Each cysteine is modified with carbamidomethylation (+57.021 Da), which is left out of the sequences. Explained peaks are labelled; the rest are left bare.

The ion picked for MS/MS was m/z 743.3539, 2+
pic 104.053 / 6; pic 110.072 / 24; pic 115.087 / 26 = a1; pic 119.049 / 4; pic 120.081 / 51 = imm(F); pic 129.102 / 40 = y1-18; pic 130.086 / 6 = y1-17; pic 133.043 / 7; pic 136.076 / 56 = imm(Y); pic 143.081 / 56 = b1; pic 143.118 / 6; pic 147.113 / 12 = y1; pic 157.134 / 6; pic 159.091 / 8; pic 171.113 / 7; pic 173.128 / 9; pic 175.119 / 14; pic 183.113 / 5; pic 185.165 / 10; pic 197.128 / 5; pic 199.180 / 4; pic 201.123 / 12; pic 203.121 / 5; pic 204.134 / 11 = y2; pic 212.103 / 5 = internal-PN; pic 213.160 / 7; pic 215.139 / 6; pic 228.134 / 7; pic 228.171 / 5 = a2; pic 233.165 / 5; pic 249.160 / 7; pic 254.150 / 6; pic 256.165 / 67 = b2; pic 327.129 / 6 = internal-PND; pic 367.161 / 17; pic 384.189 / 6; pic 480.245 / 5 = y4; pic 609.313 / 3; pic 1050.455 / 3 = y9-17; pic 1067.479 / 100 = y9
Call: [+43.0058]-VLYPNDNFFEGK 0.85
Modifications: carbamylation on the N-terminus
Elemental formula: C69H96N16O21
Theoretical neutral mass: 1484.6936 Da
Precursor mass error: -0.2 ppm
Share of listed intensity explained: 69%
Cleavages seen: 6 of 11
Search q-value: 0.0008
Order taken from the database: P4-F8, F9-E10

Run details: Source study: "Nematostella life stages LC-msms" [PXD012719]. Sample organism: Nematostella vectensis. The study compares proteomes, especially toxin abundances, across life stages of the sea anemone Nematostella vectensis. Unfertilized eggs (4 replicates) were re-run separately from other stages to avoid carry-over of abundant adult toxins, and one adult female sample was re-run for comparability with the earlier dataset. The digesting enzyme was trypsin. The instrument in this experiment was Q Exactive. Charge deconvolution was applied to those fragments whose charge was readable.